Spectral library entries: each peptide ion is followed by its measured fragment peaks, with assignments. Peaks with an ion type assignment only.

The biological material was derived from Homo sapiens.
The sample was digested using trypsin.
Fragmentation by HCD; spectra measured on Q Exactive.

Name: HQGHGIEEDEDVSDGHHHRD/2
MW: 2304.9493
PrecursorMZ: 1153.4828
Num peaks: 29
110.071 78 imm(H)
249.097 45 b2-NH3
266.125 235 b2
323.146 58 b3
427.204 173 y3
460.203 168 b4
564.261 86 y4
602.315 47 a6
630.311 85 b6
701.320 54 y5
758.342 999 y6
873.364 47 y7
992.407 54 y17 2+
1003.419 234 b9
1020.919 338 y18 2+
1059.470 407 y9
1076.434 252 y19-NH3 2+
1084.951 65 y19 2+
1086.960 207 b19 2+
1132.459 70 b10
1144.476 562 precursor-H2O 2+
1247.488 343 b11
1303.536 259 y11
1346.553 51 b12
1547.606 63 y13
1548.618 379 b14
1676.659 77 y14
1846.745 101 y16
2040.836 85 y18
Confidence: 0.99